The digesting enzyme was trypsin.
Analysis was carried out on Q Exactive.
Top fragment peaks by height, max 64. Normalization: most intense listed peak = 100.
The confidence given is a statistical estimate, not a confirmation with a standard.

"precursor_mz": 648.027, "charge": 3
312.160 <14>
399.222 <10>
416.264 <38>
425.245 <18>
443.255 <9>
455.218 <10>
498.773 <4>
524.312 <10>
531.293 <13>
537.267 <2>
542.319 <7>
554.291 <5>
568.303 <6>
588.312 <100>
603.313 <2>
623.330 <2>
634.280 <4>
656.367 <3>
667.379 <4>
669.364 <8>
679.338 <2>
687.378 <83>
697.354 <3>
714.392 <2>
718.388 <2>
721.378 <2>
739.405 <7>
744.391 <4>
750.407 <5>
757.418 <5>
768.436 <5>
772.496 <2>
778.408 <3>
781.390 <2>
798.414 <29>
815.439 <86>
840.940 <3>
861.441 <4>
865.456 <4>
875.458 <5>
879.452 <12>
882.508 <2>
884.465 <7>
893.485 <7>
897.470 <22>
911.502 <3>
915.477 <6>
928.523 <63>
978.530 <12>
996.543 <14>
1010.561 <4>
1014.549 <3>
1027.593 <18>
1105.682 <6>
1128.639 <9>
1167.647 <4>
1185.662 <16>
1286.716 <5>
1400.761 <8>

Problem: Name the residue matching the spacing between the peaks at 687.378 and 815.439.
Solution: A residue mass of 128.059, that of glutamine (Q), matches the observed gap of 128.061.

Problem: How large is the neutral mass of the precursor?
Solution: The calculation (m/z − 1.00728) × 3 returns 1941.059 Da.

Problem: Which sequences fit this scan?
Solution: EVTIVNTGTVLQVGDGIAR
ID confidence: confident

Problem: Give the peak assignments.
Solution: 312.16 -> b3-H2O, 399.22 -> y8-H2O(2+), 416.26 -> y4, 425.25 -> b4-H2O, 443.26 -> b4, 524.31 -> b5-H2O, 531.29 -> y5, 542.32 -> b5, 588.31 -> y6, 656.37 -> b6, 669.36 -> y7-H2O, 687.38 -> y7, 739.41 -> b7-H2O, 750.41 -> y15(2+), 757.42 -> b7, 798.41 -> y8-NH3, 815.44 -> y8, 897.47 -> b9-H2O, 911.50 -> y9-NH3, 915.48 -> b9, 928.52 -> y9, 996.54 -> b10-H2O, 1010.56 -> y10-NH3, 1014.55 -> b10, 1027.59 -> y10, 1128.64 -> y11, 1167.65 -> y12-H2O, 1185.66 -> y12, 1286.72 -> y13, 1400.76 -> y14

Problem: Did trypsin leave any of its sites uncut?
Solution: No.

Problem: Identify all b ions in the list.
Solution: b4, b5, b6, b7, b9 and b10.